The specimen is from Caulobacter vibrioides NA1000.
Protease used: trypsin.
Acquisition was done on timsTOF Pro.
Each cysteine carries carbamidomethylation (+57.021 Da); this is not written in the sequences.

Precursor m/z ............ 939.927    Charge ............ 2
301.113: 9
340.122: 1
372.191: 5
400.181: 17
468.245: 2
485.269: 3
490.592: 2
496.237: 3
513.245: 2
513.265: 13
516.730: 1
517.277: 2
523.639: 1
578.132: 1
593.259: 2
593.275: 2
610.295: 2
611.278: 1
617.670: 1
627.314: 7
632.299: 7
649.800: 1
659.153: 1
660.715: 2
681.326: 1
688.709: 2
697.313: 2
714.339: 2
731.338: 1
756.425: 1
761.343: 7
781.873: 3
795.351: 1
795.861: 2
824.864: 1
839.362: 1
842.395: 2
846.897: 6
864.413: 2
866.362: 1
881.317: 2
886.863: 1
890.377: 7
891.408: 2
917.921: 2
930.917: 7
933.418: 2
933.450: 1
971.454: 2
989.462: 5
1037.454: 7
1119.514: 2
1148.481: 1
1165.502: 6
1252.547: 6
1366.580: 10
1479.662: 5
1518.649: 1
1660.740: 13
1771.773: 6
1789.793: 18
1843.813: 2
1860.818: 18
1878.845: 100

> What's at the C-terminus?
The residue is alanine (A).

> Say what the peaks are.
- b3+, 301.113
- b4+, 400.181
- a5+, 485.269
- b5-NH3+, 496.237
- b5+, 513.265
- y5+, 517.277
- b6-NH3+, 610.295
- b6+, 627.314
- y6+, 632.299
- b7-NH3+, 697.313
- b7+, 714.339
- y13-H2O++, 731.338
- y7+, 761.343
- b14++, 795.351
- b8+, 842.395
- y15++, 846.897
- y8+, 890.377
- p-H2O++, 930.917
- b9-H2O+, 971.454
- b9+, 989.462
- y9+, 1037.454
- y10-NH3+, 1148.481
- y10+, 1165.502
- y11+, 1252.547
- y12+, 1366.580
- y13+, 1479.662
- b15+, 1660.740
- b16-H2O+, 1771.773
- b16+, 1789.793
- p+, 1878.845

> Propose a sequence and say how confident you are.
GENVINSQFEEDRAAEA (confidence 99%)

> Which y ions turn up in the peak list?
y5, y6, y7, y8, y9, y10, y11, y12, y13 and y15.